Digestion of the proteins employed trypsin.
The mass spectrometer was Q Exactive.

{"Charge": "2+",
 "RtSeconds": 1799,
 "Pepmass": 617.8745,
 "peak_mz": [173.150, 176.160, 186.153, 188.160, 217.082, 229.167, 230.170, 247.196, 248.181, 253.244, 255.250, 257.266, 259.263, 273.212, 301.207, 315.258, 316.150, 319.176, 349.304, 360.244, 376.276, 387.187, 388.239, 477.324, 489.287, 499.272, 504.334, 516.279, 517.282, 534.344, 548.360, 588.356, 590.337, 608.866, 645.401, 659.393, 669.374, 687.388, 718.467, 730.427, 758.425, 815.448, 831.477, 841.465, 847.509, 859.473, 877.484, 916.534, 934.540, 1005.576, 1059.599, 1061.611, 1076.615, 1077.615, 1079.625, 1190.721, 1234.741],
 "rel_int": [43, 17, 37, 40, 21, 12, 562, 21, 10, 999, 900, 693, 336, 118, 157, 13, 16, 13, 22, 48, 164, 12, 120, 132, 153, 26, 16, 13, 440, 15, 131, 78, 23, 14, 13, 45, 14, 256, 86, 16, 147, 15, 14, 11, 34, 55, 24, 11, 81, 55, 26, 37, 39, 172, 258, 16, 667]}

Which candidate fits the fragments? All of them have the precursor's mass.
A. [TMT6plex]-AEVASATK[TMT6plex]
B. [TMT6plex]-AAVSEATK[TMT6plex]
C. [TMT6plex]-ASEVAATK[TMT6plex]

Candidate C: [TMT6plex]-ASEVAATK[TMT6plex].

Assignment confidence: 99%
Assignments:
230.17	cleaved tag
273.21	a1
301.21	b1
316.15	int. SEV
360.24	a2
376.28	y1
387.19	int. SEVA
388.24	b2
477.32	y2
489.29	a3
499.27	b3-H2O
517.28	b3
548.36	y3
608.87	precursor-H2O²⁺
659.39	a5
669.37	b5-H2O
687.39	b5
718.47	y5
730.43	a6
758.43	b6
831.48	a7
841.47	b7-H2O
847.51	y6
859.47	b7
916.53	y7-H2O
934.54	y7
1234.74	precursor